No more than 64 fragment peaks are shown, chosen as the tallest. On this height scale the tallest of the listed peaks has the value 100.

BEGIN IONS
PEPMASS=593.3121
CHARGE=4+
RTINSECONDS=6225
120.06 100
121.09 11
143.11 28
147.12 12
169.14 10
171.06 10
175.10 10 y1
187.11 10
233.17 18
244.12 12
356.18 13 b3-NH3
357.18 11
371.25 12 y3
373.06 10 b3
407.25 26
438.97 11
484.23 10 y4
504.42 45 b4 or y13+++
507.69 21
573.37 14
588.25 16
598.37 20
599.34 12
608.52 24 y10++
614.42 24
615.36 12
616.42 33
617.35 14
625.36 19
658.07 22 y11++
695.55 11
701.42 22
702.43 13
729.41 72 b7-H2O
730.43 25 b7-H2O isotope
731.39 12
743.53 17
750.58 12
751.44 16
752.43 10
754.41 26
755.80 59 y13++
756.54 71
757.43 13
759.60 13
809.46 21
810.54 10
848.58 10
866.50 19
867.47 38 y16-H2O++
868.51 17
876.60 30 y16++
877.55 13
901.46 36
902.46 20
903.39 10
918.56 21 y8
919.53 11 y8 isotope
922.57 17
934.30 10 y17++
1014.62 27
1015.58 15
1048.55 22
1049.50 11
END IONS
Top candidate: QMLMDAGLPVVHC(+57.02)PSHIIPVR
Probability: 0.99
Other possibilities: -
Modifications: carbamidomethylation on C13
Chemical formula: C104H172N30O27S3
Calculated monoisotopic mass: 2369.2170 Da
Bond coverage: 10 of 20
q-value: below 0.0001
Protein match: 5-aminolevulinate synthase, non-specific, mitochondrial (ALAS1, P13196)
Residues: 513-533
Neutral mass: 2369.219 Da

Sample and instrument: Sample source (organism): Homo sapiens. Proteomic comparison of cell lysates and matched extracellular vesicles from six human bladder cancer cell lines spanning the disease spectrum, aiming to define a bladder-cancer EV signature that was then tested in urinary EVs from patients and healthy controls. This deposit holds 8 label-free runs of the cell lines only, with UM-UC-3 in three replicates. Enzymatic digestion was performed using trypsin. Which instrument and fragmentation? Orbitrap Eclipse and HCD. Expect fragment mass errors of up to 0.5 m/z.